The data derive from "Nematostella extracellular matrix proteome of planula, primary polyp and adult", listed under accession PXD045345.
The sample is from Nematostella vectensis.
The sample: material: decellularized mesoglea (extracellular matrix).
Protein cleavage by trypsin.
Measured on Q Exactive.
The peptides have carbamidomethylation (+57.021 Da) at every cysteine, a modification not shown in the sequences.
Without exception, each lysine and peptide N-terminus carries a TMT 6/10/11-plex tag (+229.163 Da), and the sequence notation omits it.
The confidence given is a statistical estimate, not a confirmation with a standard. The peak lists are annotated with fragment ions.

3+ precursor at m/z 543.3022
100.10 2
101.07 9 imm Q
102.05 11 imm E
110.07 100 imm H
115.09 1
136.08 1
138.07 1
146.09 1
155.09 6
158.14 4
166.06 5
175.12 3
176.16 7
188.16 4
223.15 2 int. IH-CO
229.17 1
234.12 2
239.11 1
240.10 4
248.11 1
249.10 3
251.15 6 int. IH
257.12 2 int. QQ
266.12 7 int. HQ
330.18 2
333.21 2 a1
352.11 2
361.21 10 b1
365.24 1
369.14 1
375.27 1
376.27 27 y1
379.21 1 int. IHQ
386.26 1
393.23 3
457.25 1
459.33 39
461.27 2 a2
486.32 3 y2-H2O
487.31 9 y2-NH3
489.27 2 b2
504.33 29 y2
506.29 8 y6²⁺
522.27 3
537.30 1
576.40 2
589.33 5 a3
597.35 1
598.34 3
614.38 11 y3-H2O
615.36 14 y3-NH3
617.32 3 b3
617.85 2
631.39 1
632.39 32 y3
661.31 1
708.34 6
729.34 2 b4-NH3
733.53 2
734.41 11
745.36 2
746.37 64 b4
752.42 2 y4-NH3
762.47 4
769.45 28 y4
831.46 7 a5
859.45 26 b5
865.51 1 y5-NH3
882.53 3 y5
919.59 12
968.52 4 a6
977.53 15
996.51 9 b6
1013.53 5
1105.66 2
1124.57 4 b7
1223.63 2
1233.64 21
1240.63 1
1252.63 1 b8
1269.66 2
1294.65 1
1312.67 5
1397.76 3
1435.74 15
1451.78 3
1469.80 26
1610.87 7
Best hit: MQQEIHQQK
Confidence: 99%
Alternatives: none in contention
Formula: C64[13C]8H120N18[15N]2O20S | Calculated monoisotopic mass: 1626.8918 Da | Precursor error: -4.3 ppm | Share of listed intensity explained: 64% | Bond coverage: 8 of 8 | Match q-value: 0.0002 | Protein match: Septin (NEMVEDRAFT_v1g239234, A7RLX3) | Location: 354-362 | Precursor neutral mass: 1626.885 Da | Order taken from the database: none